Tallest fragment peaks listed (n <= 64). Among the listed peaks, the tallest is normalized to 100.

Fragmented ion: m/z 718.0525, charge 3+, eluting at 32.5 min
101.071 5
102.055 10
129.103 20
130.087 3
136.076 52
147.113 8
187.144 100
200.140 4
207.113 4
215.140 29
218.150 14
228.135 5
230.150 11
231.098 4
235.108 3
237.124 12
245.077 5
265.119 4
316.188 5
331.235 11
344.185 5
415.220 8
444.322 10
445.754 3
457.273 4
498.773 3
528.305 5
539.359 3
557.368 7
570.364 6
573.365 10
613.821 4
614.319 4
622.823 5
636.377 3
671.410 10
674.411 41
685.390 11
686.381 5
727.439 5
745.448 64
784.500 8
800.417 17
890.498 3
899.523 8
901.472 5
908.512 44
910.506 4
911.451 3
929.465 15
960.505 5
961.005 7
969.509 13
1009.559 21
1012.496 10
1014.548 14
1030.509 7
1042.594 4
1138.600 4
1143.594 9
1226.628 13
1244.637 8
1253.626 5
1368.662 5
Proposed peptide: TITKLNIDDETYATELLAK
Chance of being right: 0.99
Modifications: none | Theoretical neutral mass: 2151.1311 Da | Error: +2.1 ppm | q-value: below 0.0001 | Organism: Methanococcus maripaludis | Precursor neutral mass: 2151.136 Da
Ion assignments:
* 102.055 = immonium E
* 129.103 = y1-H2O
* 130.087 = y1-NH3
* 136.076 = immonium Y
* 147.113 = y1
* 187.144 = a2
* 200.140 = y2-H2O
* 207.113 = internal-YA-CO
* 215.140 = b2
* 218.150 = y2
* 228.135 = internal-LN
* 230.150 = internal-TK
* 231.098 = internal-ET
* 235.108 = internal-YA
* 237.124 = internal-TY-CO
* 245.077 = internal-DE
* 265.119 = internal-TY
* 316.188 = b3
* 331.235 = y3
* 344.185 = internal-TEL
* 415.220 = internal-ATEL
* 444.322 = y4
* 445.754 = y8-H2O++
* 498.773 = b9-H2O++
* 539.359 = b5-H2O
* 557.368 = b5
* 573.365 = y5
* 613.821 = b11-H2O++
* 614.319 = b11-H2O++ M+1
* 622.823 = b11++
* 671.410 = b6
* 674.411 = y6
* 727.439 = y7-H2O
* 745.448 = y7
* 784.500 = b7
* 890.498 = y8-H2O
* 899.523 = b8
* 908.512 = y8
* 960.505 = y17-H2O++
* 961.005 = y17-NH3++
* 969.509 = y17++
* 1009.559 = y9
* 1014.548 = b9
* 1138.600 = y10
* 1143.594 = b10
* 1226.628 = b11-H2O
* 1244.637 = b11
* 1253.626 = y11
* 1368.662 = y12

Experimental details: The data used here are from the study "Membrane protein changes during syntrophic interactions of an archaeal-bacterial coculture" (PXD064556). Organisms in this study: Nitratidesulfovibrio vulgaris str. Hildenborough and Methanococcus maripaludis S2. Conditions of this sample: treatment: monoculture; material: whole cells; medium: CCMA medium, anaerobic, 37 °C; time: stationary phase. Proteins were subjected to digestion with trypsin. Note that the data were acquired on Orbitrap Exploris 480 with HCD fragmentation.